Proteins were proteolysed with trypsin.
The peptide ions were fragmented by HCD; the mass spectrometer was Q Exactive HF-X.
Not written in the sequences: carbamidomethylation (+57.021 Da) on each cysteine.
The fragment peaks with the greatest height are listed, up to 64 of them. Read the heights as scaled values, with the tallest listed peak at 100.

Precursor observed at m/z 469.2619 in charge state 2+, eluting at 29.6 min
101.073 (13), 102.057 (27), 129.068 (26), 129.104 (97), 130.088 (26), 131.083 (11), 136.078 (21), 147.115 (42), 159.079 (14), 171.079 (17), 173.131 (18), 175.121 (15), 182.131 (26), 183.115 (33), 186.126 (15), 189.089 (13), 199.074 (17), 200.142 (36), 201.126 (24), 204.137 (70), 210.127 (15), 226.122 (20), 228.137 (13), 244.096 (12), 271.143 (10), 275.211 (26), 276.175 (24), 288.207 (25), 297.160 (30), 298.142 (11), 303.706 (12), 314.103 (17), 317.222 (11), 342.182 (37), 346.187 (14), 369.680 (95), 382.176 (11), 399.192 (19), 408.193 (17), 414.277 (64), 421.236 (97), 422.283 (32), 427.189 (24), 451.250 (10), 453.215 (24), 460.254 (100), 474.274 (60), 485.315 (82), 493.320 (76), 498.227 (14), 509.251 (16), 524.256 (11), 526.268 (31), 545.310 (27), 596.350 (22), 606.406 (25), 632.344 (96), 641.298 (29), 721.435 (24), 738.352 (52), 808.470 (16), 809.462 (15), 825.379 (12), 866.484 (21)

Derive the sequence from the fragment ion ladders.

The precursor ion at m/z 469.2619 carries charge 2+, so its neutral mass is 936.509 Da.

Start at 19.018 (water plus a proton) and follow the y series from the C-terminus:
y1 147.115: +128.097 = K
y2 275.211: +128.096 = K
y3 422.283: +147.072 = F
y4 493.320: +71.037 = A
y5 606.406: +113.086 = L/I
y6 721.435: +115.029 = D
y7 808.470: +87.035 = S
Beyond the last y ion, up to the whole peptide (MH+): 129.05 = E

The peptide matched here is ESDLAFKK; its mass is calculated as 936.492 Da. Caveat: nothing in these steps tells L from I.

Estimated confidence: secure
Marked peaks:
m/z 147.115: y1
m/z 275.211: y2
m/z 422.283: y3
m/z 493.320: y4
m/z 606.406: y5
m/z 303.706: y5(2+)
m/z 721.435: y6
m/z 808.470: y7
m/z 129.104: y1-H2O
m/z 130.088: y1-NH3
m/z 199.074: b2-H2O
m/z 314.103: b3-H2O
m/z 427.189: b4-H2O
m/z 498.227: b5-H2O
m/z 102.057: a1
m/z 189.089: a2
m/z 460.254: p-H2O(2+)